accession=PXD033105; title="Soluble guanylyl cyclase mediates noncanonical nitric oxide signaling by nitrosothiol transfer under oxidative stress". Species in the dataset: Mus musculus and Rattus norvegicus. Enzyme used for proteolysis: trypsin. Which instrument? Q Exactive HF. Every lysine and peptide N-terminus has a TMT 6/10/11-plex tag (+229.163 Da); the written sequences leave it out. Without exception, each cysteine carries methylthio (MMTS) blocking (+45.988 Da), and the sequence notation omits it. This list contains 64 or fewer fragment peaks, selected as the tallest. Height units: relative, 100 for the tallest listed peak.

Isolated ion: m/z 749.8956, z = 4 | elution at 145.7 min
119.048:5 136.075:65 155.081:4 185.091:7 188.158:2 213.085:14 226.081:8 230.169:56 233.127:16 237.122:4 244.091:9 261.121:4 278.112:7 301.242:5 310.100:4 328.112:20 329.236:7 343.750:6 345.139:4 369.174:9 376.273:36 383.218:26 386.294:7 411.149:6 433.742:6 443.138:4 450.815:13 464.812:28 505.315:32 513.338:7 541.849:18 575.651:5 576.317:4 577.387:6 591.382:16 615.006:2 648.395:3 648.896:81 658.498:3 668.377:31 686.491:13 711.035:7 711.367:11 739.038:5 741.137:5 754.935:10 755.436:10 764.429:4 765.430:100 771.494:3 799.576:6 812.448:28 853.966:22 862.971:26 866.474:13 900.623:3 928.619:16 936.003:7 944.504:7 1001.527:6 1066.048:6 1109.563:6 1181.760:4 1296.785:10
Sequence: VKIEPGVDPDDTYNETPYEK - almost certain, 99%
Modified residues: only the fixed ones; Theoretical neutral mass: 2995.5635 Da; Explained intensity: 89%; Cleavages seen: 18 of 19; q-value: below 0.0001; Precursor neutral mass: 2995.553 Da
Assignments: 136.075 imm. Y, 155.081 int(PG), 185.091 int(DP-CO), 213.085 int(DP), 226.081 int(NE-H2O), 230.169 tag ion, 233.127 int(PY-CO), 244.091 int(NE), 261.121 int(PY), 278.112 int(YN), 301.242 a_1, 328.112 int(DPD), 329.236 b_1, 343.750 b_2²⁺, 345.139 int(NET), 369.174 int(PGVD), 376.273 y_1, 383.218 y_4²⁺, 433.742 y_5²⁺, 443.138 int(DPDD), 464.812 b_4²⁺, 505.315 y_2, 513.338 b_5²⁺, 541.849 b_6²⁺, 591.382 b_7²⁺, 648.896 b_8²⁺, 658.498 a_2, 668.377 y_3, 686.491 b_2, 754.935 b_10²⁺, 755.436 b_10²⁺ 13C, 765.430 y_4, 799.576 b_3, 812.448 b_11²⁺, 853.966 b_12-H2O²⁺, 862.971 b_12²⁺, 866.474 y_5, 900.623 a_4, 928.619 b_4, 944.504 b_13²⁺, 1001.527 b_14²⁺, 1066.048 b_15²⁺, 1109.563 y_7, 1181.760 b_7, 1296.785 b_8